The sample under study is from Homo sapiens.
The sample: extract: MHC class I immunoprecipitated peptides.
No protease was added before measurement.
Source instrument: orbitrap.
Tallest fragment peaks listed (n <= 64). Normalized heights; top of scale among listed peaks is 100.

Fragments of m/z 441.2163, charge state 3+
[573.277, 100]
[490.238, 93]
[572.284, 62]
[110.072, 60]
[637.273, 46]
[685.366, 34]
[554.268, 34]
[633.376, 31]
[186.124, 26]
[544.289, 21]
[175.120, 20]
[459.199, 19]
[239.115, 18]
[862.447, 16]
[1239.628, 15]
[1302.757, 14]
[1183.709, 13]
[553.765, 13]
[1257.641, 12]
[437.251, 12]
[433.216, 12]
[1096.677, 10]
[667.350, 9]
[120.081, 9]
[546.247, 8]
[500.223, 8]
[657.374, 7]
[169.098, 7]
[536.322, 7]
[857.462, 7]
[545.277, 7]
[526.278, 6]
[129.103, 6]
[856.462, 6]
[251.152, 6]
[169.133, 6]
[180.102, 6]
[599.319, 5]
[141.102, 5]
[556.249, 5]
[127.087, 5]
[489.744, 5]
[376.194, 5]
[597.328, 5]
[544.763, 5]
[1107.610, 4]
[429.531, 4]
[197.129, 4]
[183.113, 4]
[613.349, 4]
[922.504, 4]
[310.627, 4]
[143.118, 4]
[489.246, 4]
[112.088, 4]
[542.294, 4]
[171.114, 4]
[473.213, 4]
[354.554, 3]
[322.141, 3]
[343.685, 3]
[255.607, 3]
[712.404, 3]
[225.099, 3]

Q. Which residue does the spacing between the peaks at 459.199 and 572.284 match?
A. Measured gap 113.085 versus residue mass 113.084: a match to leucine or isoleucine (L/I).

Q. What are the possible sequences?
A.
  HTYGLIM(+15.99)GGSNR, high, 99%

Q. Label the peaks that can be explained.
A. 110.072 -> H immonium | 112.088 -> R-NH3 immonium | 143.118 -> GL-CO internal | 171.114 -> GL internal | 175.120 -> y1 | 239.115 -> b2 | 310.627 -> y6-NH3²⁺ | 322.141 -> TYG internal | 376.194 -> y3 | 433.216 -> y4 | 459.199 -> b4 | 473.213 -> y5-NH3 | 490.238 -> y5 | 544.289 -> a5 | 554.268 -> b5-H2O | 572.284 -> b5 | 573.277 -> y6-CH4SO | 637.273 -> y6 | 657.374 -> a6 | 685.366 -> b6 | 856.462 -> y9-CH4SO

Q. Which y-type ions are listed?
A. y1, y3, y4, y5 and y6.

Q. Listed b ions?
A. b2, b4, b5 and b6.

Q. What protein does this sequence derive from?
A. ATP-dependent RNA helicase DDX18 (DDX18, Q9NVP1), residues 280 to 291.

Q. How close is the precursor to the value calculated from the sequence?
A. Computed m/z 441.2154, giving +2.0 ppm error.